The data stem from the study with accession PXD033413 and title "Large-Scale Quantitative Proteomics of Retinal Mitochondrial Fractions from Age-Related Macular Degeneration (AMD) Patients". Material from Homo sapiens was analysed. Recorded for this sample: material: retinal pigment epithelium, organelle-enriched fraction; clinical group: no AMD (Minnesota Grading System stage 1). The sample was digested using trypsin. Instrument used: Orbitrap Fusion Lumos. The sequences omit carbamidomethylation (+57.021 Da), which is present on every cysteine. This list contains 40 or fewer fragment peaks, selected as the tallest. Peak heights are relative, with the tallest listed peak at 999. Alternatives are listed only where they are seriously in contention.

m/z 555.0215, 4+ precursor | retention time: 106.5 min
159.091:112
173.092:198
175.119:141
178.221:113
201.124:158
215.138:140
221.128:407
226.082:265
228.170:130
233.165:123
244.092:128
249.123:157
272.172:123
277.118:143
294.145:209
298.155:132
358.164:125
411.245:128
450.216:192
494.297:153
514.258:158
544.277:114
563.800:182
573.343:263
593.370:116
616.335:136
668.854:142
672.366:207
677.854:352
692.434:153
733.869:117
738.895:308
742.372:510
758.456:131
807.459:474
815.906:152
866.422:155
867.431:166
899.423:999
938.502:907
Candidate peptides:
1. ENLETFEEVVKPMMEHVR	99%
Modifications: none
Chemical formula: C96H153N25O31S2
Theoretical neutral mass: 2216.0606 Da
Mass error: -1.7 ppm
Cleavages seen: 10 of 17
Source protein: Hamartin (TSC1, Q92574)
Taxon: Homo sapiens
Explained peaks: y7 899.423, y12^2+ 742.372, internal TF-CO 221.128, y11^2+ 677.854, b2-H2O 226.082, y7^2+ 450.216, y9^2+ 563.800, y8^2+ 514.258, internal TF 249.123, y14^2+ 866.422, y13^2+ 815.906, internal FE 277.118, y11-H2O^2+ 668.854, y1 175.119, internal VK 228.170, y3 411.245, b2 244.092, y12-NH3^2+ 733.869, y13^3+ 544.277